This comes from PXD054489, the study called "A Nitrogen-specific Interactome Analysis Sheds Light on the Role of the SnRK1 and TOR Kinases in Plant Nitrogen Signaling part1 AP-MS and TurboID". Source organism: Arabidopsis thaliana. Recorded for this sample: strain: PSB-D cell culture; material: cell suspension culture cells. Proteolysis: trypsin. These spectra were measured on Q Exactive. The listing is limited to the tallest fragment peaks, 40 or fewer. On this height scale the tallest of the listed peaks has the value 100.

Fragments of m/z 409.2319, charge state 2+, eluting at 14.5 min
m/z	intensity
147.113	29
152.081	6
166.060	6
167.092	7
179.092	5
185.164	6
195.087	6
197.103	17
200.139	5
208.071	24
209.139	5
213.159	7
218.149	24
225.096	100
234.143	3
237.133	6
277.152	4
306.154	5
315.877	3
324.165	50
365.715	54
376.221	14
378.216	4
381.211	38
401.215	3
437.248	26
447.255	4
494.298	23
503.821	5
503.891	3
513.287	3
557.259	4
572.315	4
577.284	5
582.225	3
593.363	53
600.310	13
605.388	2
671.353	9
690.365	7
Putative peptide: SHVIYAK
Reliability: very strong, 99%
Next best: none
Modifications: none | Molecular formula: C38H60N10O10 | Error: -0.2 ppm | Intensity explained: 83% | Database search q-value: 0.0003 | Residues the ladder does not order: none
Labelled peaks:
147.113: y1+
185.164: int(VI-CO)
197.103: a2+
200.139: y2-H2O+
209.139: int(HV-CO)
213.159: int(VI)
218.149: y2+
225.096: b2+
237.133: int(HV)
277.152: int(IY)
306.154: b3-H2O+
324.165: b3+
365.715: y6++
376.221: int(VIY)
381.211: y3+
437.248: b4+
447.255: int(VIYA)
494.298: y4+
572.315: a5+
593.363: y5+
600.310: b5+
671.353: b6+